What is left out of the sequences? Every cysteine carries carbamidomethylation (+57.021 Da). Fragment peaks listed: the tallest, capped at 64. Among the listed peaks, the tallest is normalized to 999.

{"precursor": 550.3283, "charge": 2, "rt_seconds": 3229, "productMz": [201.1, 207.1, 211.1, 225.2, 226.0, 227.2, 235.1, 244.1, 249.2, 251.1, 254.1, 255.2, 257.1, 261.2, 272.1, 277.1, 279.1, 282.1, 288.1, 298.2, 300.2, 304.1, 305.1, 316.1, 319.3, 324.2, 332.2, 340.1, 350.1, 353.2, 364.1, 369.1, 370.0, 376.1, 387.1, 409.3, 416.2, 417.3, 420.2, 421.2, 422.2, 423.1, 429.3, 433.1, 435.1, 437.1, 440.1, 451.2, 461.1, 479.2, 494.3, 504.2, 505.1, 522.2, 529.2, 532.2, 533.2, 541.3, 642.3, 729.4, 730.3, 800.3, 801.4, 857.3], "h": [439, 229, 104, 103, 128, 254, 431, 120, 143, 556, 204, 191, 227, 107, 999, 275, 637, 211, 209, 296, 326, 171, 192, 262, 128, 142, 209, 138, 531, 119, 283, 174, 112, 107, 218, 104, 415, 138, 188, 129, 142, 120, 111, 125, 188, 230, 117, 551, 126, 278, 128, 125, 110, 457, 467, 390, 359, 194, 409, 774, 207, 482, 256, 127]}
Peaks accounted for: y2 +LR (288.1) | y3 +Q (416.2) | y4 +L (529.2) | y5 +L (642.3) | y6 +S (729.4) | y7 +A (800.3) | b3 +EGL (300.2) | b3-H2O (282.1) | b4-H2O (353.2) | b5-H2O (440.1) | a3 (272.1) | precursor-H2O++ (541.3) | y3 iso1 (417.3) | y6 iso1 (730.3) | y7 iso1 (801.4)
Candidate: EGLASLLQLR
Confidence: 0.99
Mods: none; Elemental formula: C48H86N14O15; Calculated mass: 1098.6397 Da; Intensity explained: 32%; Cleavages seen: 6 of 9; From protein: Transcriptional regulatory protein LnrK (lnrK, P94439); Organism: Bacillus subtilis; Neutral mass: 1098.642 Da

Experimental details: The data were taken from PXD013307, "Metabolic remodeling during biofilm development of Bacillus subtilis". The sample was prepared from Bacillus subtilis subsp. subtilis NCIB 3610 = ATCC 6051 = DSM 10. Conditions of this sample: strain: NCIB 3610; material: pellicle biofilm cells; time: 32 h. The protease used was trypsin. MS/MS fragmentation: HCD. MS2 resolution: low (0.5 m/z tolerance).